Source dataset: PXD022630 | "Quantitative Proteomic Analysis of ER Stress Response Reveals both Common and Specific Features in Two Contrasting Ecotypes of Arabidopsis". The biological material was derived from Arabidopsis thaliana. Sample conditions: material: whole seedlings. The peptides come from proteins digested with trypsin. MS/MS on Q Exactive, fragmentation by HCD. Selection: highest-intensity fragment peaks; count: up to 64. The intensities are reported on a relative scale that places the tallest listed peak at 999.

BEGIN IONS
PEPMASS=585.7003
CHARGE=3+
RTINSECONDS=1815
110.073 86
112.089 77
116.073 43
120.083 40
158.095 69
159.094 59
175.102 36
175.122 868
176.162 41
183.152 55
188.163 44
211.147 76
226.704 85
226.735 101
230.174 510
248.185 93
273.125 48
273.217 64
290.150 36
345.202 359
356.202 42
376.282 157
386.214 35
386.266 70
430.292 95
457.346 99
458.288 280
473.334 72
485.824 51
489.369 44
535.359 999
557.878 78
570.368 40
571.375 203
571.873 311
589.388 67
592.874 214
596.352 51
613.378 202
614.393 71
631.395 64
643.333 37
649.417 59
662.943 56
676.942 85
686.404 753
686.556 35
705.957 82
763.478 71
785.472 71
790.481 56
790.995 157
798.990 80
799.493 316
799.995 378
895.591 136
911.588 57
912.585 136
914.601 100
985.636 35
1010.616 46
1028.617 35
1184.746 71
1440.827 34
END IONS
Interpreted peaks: y7++ = 535.359, y1+ = 175.122, b4+ = 686.404, intact tag = 230.174, b1+ = 345.202, b6++ = 571.873, b2+ = 458.288, y8++ = 592.874, b3+ = 571.375, y5+ = 613.378, b10++ = 790.995, VK[+229.1629] internal = 457.346, a2+ = 430.292, b8++ = 676.942, y10++ = 705.957, R-NH3 immonium = 112.089, PL internal = 211.147, y8+ = 1184.746, b5+ = 785.472, y1-NH3+ = 158.095, y9++ = 649.417, PL-CO internal = 183.152, y5-NH3+ = 596.352, y6++ = 485.824, y2-NH3+ = 273.125, y2+ = 290.150, y3-NH3+ = 386.214
Putative peptide: [+229.1629]-DIIN[+0.9840]VK[+229.1629]PLIDR
Reliability: 90%
Chemical formula: C74[13C]8H141N17[15N]2O22
Calculated mass: 1754.0708 Da
Error: +4.7 ppm
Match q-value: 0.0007
Observed mass: 1754.079 Da
Order not fixed by the main ion series: P7-L8